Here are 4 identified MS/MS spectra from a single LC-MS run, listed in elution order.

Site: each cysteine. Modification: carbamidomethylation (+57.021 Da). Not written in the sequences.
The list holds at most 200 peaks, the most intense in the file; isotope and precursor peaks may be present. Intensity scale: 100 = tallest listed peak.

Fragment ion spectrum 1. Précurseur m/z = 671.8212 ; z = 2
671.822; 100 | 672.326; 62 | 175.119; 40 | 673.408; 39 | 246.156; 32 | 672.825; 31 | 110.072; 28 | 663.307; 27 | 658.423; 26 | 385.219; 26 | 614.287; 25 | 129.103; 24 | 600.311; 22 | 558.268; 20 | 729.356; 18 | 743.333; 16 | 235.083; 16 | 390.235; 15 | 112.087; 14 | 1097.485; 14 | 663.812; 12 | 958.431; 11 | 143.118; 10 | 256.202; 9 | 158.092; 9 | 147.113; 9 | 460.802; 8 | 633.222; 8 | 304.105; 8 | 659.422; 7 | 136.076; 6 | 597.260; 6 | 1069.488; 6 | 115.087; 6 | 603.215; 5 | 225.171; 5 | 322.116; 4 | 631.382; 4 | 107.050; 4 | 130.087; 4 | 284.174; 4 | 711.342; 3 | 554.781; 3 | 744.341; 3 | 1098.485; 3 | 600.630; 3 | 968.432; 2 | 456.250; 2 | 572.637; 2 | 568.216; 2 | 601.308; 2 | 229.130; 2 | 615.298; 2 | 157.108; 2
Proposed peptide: RIDNDEPAGEAR
P(correct): 0.99
PTMs: none; Elemental formula: C53H87N19O22; Calculated mass: 1341.6273 Da; Cleavages seen: 5 of 11
Peak labels:
112.087: Imm-R-NH3
157.108: y1-H2O
158.092: y1-NH3
175.119: y1
229.130: y2-NH3
246.156: y2
385.219: b3
597.260: b5-NH3
600.311: y6
614.287: b5
663.307: precursor-NH3^2+
663.812: precursor-NH3^2+ 13C
671.822: precursor^2+
672.326: precursor^2+ 13C
672.825: precursor^2+ 13C2
711.342: y7-H2O
729.356: y7
743.333: b6
744.341: b6 13C
958.431: y9
1069.488: a10
1097.485: b10
1098.485: b10 13C

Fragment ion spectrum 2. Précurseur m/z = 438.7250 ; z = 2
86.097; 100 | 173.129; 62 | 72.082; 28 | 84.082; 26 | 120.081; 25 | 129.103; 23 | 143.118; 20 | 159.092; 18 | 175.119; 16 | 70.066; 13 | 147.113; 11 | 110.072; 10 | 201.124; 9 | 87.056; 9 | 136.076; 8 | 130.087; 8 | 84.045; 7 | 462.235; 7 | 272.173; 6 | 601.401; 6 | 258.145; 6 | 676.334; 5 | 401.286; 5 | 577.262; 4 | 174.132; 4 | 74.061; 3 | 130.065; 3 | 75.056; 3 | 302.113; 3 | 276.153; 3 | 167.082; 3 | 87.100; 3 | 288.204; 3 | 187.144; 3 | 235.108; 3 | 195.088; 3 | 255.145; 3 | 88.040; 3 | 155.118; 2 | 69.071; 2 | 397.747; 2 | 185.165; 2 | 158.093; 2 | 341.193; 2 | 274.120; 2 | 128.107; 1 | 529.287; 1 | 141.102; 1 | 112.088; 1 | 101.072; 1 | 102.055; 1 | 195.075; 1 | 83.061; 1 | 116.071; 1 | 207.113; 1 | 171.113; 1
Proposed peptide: SLVDWEK
P(correct): 0.99
PTMs: none; Elemental formula: C40H61N9O13; Calculated mass: 875.4389 Da; Cleavages seen: 5 of 6
Peak labels:
72.082: Imm-V
84.045: Imm-E-H2O
84.082: Imm-K-NH3
86.097: Imm-L/I
87.100: Imm-L/I 13C
88.040: Imm-D
102.055: Imm-E
129.103: y1-H2O
130.087: y1-NH3
147.113: y1
159.092: Imm-W
173.129: a2
174.132: a2 13C
201.124: b2
258.145: y2-H2O
274.120: internal-DW-CO
276.153: y2
302.113: internal-DW
462.235: y3
577.262: y4
676.334: y5

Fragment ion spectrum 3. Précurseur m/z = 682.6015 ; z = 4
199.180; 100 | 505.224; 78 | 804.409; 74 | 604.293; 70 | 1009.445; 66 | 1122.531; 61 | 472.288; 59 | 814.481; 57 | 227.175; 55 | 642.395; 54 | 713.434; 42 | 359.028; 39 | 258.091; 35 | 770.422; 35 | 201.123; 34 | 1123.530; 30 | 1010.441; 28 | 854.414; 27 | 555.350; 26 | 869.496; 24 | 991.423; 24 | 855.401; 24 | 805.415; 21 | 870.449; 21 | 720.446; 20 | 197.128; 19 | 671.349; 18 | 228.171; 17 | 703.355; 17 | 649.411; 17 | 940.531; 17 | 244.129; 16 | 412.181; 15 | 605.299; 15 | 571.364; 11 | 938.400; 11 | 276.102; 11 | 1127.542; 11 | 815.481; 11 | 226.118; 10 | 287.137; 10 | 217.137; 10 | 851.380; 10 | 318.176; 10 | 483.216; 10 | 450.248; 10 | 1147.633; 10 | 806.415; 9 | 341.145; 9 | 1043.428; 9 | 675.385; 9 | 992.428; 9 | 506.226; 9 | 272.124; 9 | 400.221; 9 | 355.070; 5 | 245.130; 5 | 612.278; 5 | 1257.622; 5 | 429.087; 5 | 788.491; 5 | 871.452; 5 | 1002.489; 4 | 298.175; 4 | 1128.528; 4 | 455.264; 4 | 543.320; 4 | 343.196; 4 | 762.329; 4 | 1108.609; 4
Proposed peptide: IIMGSVSSFVIQHAPCPVTVVKDNE
P(correct): 0.90
PTMs: only the fixed ones; Elemental formula: C120H195N31O37S2; Calculated mass: 2726.3772 Da; Cleavages seen: 6 of 24; Protein match: (thale cress) hypothetical protein (AXX17_At3g48390, A0A384LEC5)
Peak labels:
199.180: a2
226.118: internal-GSV-H2O
227.175: b2
244.129: internal-GSV
245.130: internal-GSV 13C
258.091: internal-MGS-H2O
276.102: internal-MGS
298.175: internal-PVT
343.196: internal-VKD
450.248: internal-IQHA
505.224: y4
506.226: y4 13C
604.293: y5
605.299: y5 13C
703.355: y6
804.409: y7
805.415: y7 13C
806.415: y7 13C2
1257.622: y11

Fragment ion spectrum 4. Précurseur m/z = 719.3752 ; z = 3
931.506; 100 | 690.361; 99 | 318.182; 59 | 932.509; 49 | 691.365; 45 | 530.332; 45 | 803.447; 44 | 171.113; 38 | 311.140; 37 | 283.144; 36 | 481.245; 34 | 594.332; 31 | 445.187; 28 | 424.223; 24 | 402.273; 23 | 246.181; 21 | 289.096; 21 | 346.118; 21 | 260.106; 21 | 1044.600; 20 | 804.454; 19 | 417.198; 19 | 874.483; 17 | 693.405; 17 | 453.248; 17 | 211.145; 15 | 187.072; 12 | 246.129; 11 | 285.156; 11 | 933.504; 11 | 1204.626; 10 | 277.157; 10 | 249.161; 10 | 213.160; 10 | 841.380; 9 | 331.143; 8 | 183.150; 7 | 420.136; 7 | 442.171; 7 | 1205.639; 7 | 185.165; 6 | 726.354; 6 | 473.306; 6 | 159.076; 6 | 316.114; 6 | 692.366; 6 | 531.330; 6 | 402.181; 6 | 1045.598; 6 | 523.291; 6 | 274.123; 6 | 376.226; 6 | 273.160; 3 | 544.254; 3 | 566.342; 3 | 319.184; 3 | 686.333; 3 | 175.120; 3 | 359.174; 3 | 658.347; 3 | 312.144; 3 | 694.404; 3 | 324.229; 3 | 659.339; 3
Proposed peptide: AVFYIVMQCLGAICGAGVVK
P(correct): 0.99
PTMs: only the fixed ones; Elemental formula: C97H158N24O25S3; Calculated mass: 2155.0992 Da; Cleavages seen: 15 of 19
Peak labels:
171.113: b2
185.165: internal-IV-CO
213.160: internal-IV
246.129: internal-CL-CO
246.181: y2
249.161: internal-YI-CO
260.106: internal-MQ
274.123: internal-CL
277.157: internal-YI
283.144: internal-FY-CO
285.156: internal-GAGV
289.096: internal-QC
311.140: internal-FY
312.144: internal-FY 13C
318.182: b3
319.184: b3 13C
331.143: internal-CLG
346.118: internal-CGAG
359.174: internal-VMQ
376.226: internal-YIV
402.181: internal-QCL
402.273: y4
420.136: internal-MQC
424.223: internal-FYI
453.248: a4
473.306: y5
481.245: b4
523.291: internal-VFYI
530.332: y6
594.332: b5
690.361: y7
691.365: y7 13C
692.366: y7 13C2
693.405: b6
694.404: b6 13C
803.447: y8
804.454: y8 13C
874.483: y9
931.506: y10
932.509: y10 13C
1044.600: y11
1045.598: y11 13C
1204.626: y12
1205.639: y12 13C

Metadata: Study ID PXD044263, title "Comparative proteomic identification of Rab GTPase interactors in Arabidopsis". The sample analysed here came from Arabidopsis thaliana. Sample details: strain: Col-0; material: roots; treatment: naphthyl acetic acid; dose: 5 µM; time: 3 days after treatment (17 days growth); medium: 0.3x Murashige and Skoog, 1% sucrose, liquid; extract: anti-GFP co-immunoprecipitation of crosslinked microsomes. Proteins were subjected to digestion with trypsin. Spectrometer: Q Exactive.